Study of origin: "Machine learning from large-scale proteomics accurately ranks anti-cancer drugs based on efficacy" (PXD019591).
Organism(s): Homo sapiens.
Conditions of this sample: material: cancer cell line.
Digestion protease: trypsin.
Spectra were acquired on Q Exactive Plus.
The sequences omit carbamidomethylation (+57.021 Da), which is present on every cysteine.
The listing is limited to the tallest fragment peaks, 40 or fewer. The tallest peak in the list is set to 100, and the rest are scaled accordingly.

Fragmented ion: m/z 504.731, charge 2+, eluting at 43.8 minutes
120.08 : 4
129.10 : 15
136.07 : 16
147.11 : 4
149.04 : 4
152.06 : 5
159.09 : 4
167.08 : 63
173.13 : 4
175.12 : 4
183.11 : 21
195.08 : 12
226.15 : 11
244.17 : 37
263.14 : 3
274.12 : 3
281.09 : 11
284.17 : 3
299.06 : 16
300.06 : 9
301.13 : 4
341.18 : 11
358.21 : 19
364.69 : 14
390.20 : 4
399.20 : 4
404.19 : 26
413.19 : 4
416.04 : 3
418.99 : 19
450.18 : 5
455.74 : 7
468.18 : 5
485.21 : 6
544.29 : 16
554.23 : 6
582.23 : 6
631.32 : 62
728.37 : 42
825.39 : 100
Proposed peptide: LS(ph)PSWNPK (0.99)
Backbone bonds with an ion: 6 of 7 | Source protein: Autophagy-related protein 2 homolog B (ATG2B, Q96BY7) | Position in protein: 254-261 | Organism: Homo sapiens | Neutral mass: 1007.447 Da | Order not shown by the fragments: L1-S2
Peak identities: 129.10 -> y1-H2O | 147.11 -> y1 | 159.09 -> immonium W | 183.11 -> b2-H3PO4 | 226.15 -> y2-H2O | 244.17 -> y2 | 274.12 -> internal SW | 281.09 -> b2 | 301.13 -> internal WN | 341.18 -> y3-NH3 | 358.21 -> y3 | 364.69 -> y6 2+ | 399.20 -> y7-H3PO4 2+ | 455.74 -> parent-H3PO4 2+ | 485.21 -> internal PSWN | 544.29 -> y4 | 631.32 -> y5 | 728.37 -> y6